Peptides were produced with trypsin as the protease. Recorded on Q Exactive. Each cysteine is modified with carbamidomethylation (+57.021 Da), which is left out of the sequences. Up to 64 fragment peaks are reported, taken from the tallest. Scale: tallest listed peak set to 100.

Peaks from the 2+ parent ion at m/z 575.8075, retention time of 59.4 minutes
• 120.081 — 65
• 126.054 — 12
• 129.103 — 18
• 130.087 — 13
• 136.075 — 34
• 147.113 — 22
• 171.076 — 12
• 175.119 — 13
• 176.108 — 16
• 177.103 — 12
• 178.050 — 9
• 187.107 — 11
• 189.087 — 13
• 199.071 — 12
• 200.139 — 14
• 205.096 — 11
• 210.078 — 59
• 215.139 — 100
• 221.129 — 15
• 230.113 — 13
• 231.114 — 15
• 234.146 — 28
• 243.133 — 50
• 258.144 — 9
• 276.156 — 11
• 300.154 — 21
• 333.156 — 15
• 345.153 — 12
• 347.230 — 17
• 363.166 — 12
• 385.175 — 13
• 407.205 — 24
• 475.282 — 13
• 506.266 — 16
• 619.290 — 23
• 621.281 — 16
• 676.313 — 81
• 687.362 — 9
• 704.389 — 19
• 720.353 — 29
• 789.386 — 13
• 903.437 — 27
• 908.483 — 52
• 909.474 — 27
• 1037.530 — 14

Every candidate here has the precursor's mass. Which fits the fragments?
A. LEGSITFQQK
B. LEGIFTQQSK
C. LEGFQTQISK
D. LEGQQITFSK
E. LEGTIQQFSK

The answer is C. Matched fragment ions of the b and y series: 5 for A, 6 for B, 9 for C, 6 for D and 6 for E.

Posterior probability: 0.99
Peak assignments: y1 (147.113) | y2 (234.146) | y3 (347.230) | y4 (475.282) | y6 (704.389) | y8 (908.483) | y9 (1037.530) | b2 (243.133) | b3 (300.154) | y1-H2O (129.103) | y1-NH3 (130.087) | y6-NH3 (687.362) | a2 (215.139) | internal-GF-CO (177.103) | internal-GF (205.096) | internal-QT (230.113) | internal-GFQ (333.156) | imm F (120.081)